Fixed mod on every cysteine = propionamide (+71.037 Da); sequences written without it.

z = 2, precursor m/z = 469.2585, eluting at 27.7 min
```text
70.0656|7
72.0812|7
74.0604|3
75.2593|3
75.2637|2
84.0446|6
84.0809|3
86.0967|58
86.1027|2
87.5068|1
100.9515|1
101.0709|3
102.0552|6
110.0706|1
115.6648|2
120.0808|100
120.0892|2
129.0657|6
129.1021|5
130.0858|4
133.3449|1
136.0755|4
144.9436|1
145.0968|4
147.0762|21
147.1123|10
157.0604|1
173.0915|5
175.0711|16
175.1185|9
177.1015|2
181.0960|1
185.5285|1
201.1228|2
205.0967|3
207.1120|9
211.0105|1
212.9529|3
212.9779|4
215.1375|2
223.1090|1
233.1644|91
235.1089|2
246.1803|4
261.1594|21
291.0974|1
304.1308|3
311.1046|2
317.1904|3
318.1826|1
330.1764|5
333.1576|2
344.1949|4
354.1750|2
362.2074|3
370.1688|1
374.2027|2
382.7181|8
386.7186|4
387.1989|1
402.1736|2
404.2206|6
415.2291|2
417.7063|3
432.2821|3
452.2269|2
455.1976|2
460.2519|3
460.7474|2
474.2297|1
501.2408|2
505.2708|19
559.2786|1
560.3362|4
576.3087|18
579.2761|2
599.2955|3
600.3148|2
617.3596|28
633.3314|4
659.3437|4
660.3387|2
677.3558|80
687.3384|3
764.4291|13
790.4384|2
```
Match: FITATSAAR
Certainty: high
Mass error: -0.5 ppm
Backbone bonds with an ion: 7 of 8
Source protein: Kynurenine/alpha-aminoadipate aminotransferase, mitochondrial (AADAT, Q5E9N4)
Position in protein: 6-14
Protein's organism: Bos taurus
Precursor neutral mass: 936.502 Da
Residues whose order the peaks leave open: none
Interpreted peaks:
mz,ion
120.0808,immonium F
233.1644,a2
677.3558,y7
86.0967,immonium L/I
261.1594,b2
505.2708,y5
576.3087,y6
175.1185,y1
404.2206,y4
330.1764,y7-H2O++
173.0915,int TA
145.0968,int TA-CO
344.1949,b3-H2O
659.3437,y7-H2O
386.7186,y8-H2O++
74.0604,immonium T
317.1904,y3
362.2074,b3
460.2519,prec-H2O++
215.1375,int IT
460.7474,prec-NH3++
790.4384,y8
415.2291,b4-H2O
559.2786,y6-NH3
387.1989,y4-NH3

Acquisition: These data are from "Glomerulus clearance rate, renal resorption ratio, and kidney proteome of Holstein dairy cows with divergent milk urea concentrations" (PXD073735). Sample origin: Bos taurus. The sample: strain: German Holstein; material: kidney cortex and medulla; medium: total mixed ration, 15% crude protein. The peptides come from proteins digested with trypsin. Source instrument: Q Exactive HF.